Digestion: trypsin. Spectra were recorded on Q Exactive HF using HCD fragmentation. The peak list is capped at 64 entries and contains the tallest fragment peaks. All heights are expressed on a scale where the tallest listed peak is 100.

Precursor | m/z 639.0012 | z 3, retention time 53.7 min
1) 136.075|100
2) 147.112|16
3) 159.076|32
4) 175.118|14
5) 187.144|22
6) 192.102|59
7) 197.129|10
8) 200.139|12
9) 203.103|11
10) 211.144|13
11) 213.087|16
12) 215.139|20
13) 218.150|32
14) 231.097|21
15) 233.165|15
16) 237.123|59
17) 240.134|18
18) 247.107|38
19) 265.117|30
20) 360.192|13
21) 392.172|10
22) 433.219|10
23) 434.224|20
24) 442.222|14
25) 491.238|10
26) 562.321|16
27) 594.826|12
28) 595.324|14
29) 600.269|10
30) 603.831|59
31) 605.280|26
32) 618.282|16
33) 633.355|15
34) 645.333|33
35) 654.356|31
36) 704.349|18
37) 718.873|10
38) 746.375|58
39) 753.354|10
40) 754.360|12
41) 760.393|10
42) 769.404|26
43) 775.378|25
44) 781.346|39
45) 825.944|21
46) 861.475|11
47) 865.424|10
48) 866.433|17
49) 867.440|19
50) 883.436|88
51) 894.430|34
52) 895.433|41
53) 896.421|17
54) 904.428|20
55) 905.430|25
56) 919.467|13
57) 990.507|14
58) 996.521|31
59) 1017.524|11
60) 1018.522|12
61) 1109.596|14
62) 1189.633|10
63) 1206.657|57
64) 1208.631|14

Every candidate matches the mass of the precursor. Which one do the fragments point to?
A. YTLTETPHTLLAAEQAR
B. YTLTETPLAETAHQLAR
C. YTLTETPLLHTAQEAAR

YTLTETPLLHTAQEAAR, option C.

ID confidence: 99%
Peak identities: 136.075 (immonium Y); 175.118 (y1); 187.144 (int. TL-CO); 197.129 (int. TL-H2O); 203.103 (int. TE-CO); 211.144 (int. PL); 213.087 (int. TE-H2O); 215.139 (int. TL); 231.097 (int. TE); 237.123 (a2); 247.107 (b2-H2O); 265.117 (b2); 360.192 (b3-H2O); 433.219 (y8-H2O 2+); 442.222 (y8 2+); 594.826 (y11-H2O 2+); 595.324 (y11-NH3 2+); 603.831 (y11 2+); 645.333 (y6); 654.356 (y12 2+); 718.873 (y13 2+); 746.375 (y7); 760.393 (y14-H2O 2+); 769.404 (y14 2+); 825.944 (y15 2+); 865.424 (y8-H2O); 883.436 (y8); 919.467 (b8); 996.521 (y9); 1109.596 (y10); 1189.633 (y11-NH3); 1206.657 (y11)
Likely interfering peptide: RSDTGTYIIEAVNVC(cam)GR, charge 3, m/z 637.65; its peaks: 392.172 (y3); 491.238 (y4); 605.280 (y5); 618.282 (b6); 704.349 (y6); 781.346 (b7); 894.430 (b8); 904.428 (y8)